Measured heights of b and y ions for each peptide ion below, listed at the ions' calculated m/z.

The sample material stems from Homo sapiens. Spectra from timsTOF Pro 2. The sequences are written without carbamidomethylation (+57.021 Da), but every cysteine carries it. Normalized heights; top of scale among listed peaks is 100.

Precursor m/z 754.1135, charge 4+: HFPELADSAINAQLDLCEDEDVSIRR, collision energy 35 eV
348.179 (I=49) <b6++>
405.693 (I=13) <b7++>
449.209 (I=57) <b8++>
511.230 (I=15) <b4>
531.336 (I=78) <y4>
624.314 (I=34) <b5>
633.809 (I=63) <b12++>
695.351 (I=56) <b6>
696.333 (I=12) <y11++>
745.432 (I=24) <y6>
753.846 (I=70) <y12++>
810.378 (I=31) <b7>
810.388 (I=35) <y13++>
874.418 (I=13) <y14++>
874.474 (I=55) <y7>
897.410 (I=23) <b8>
909.936 (I=100) <y15++>
966.958 (I=11) <y16++>
968.447 (I=28) <b9>
1081.531 (I=55) <b10>
1195.566 (I=99) <y21++>
1252.108 (I=47) <y22++>

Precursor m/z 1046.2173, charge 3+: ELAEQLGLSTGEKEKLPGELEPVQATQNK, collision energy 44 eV
314.171 (I=64) <b3>
490.262 (I=70) <y4>
571.272 (I=44) <b5>
684.356 (I=37) <b6>
705.865 (I=56) <y13++>
741.378 (I=81) <b7>
762.407 (I=64) <y14++>
854.462 (I=30) <b8>
863.965 (I=89) <b16++>
885.479 (I=86) <y8>
1005.523 (I=14) <b19++>
1042.542 (I=37) <b10>
1098.579 (I=90) <y20++>
1126.586 (I=47) <b21++>
1127.605 (I=14) <y10>
1142.095 (I=15) <y21++>
1224.647 (I=73) <b23++>
1227.148 (I=93) <y23++>
1256.648 (I=48) <y11>
1410.722 (I=19) <y13>
1412.240 (I=100) <y26++>
1495.770 (I=47) <b28++>

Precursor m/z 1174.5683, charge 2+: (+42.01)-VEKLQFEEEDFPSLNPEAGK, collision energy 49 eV
399.224 (I=42) <b3>
640.366 (I=41) <b5>
787.435 (I=62) <b6>
1174.563 (I=14) <b9>
1174.574 (I=100) <y11>
1561.702 (I=29) <y14>

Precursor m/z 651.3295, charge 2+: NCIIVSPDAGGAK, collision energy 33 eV
275.081 (I=55) <b2>
332.193 (I=61) <y4>
388.165 (I=100) <b3>
403.230 (I=55) <y5>
501.249 (I=12) <b4>
615.310 (I=51) <y7>
702.342 (I=99) <y8>
801.410 (I=68) <y9>
914.494 (I=66) <y10>
1027.578 (I=29) <y11>

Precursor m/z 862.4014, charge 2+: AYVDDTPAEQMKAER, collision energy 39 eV
235.108 (I=17) <b2>
334.176 (I=16) <b3>
375.199 (I=51) <y3>
449.203 (I=27) <b4>
503.294 (I=24) <y4>
564.230 (I=16) <b5>
634.334 (I=17) <y5>
665.278 (I=46) <b6>
762.393 (I=24) <y6>
891.435 (I=14) <y7>
962.410 (I=7) <b9>
962.472 (I=13) <y8>
1059.525 (I=100) <y9>
1160.573 (I=6) <y10>
1221.509 (I=6) <b11>
1275.600 (I=7) <y11>
1349.604 (I=8) <b12>
1390.627 (I=41) <y12>
1489.695 (I=6) <y13>
1549.684 (I=14) <b14>

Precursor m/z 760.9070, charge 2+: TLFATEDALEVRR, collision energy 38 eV
215.139 (I=41) <b2>
362.207 (I=39) <b3>
430.288 (I=15) <y3>
433.245 (I=30) <b4>
534.292 (I=97) <b5>
559.331 (I=77) <y4>
743.452 (I=100) <y6>
778.362 (I=30) <b7>
858.479 (I=32) <y7>
987.522 (I=86) <y8>
1088.569 (I=19) <y9>
1159.607 (I=15) <y10>
1346.695 (I=14) <b12>

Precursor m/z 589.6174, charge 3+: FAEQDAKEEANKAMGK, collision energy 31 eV
219.113 (I=29) <b2>
335.175 (I=42) <y3>
348.155 (I=13) <b3>
406.212 (I=52) <y4>
476.214 (I=43) <b4>
534.307 (I=34) <y5>
553.287 (I=75) <y10++>
560.251 (I=56) <b10++>
588.806 (I=85) <y11++>
646.319 (I=90) <y12++>
648.350 (I=30) <y6>
710.348 (I=61) <y13++>
716.839 (I=13) <b13++>
719.387 (I=95) <y7>
774.870 (I=51) <y14++>
782.359 (I=16) <b14++>
810.388 (I=75) <y15++>
810.870 (I=100) <b15++>
848.429 (I=95) <y8>
977.472 (I=32) <y9>
1105.567 (I=35) <y10>
1176.604 (I=32) <y11>
1291.631 (I=14) <y12>

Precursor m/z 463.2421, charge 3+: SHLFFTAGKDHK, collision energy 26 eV
338.182 (I=27) <b3>
378.704 (I=51) <y7++>
485.251 (I=41) <b4>
525.772 (I=100) <y9++>
584.315 (I=14) <y5>
632.319 (I=30) <b5>
655.352 (I=70) <y6>
733.367 (I=70) <b6>

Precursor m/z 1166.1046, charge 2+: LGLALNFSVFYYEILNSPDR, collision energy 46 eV
284.197 (I=100) <b3>
355.234 (I=60) <b4>
387.199 (I=58) <y3>
468.318 (I=40) <b5>
474.231 (I=64) <y4>
582.361 (I=36) <b6>
588.274 (I=76) <y5>
701.358 (I=91) <y6>
729.429 (I=77) <b7>
814.442 (I=49) <y7>
915.530 (I=80) <b9>
943.484 (I=26) <y8>
1062.598 (I=14) <b10>
1106.548 (I=46) <y9>
1269.611 (I=12) <y10>
1416.679 (I=12) <y11>
1515.748 (I=15) <y12>
1517.767 (I=12) <b13>
1602.780 (I=31) <y13>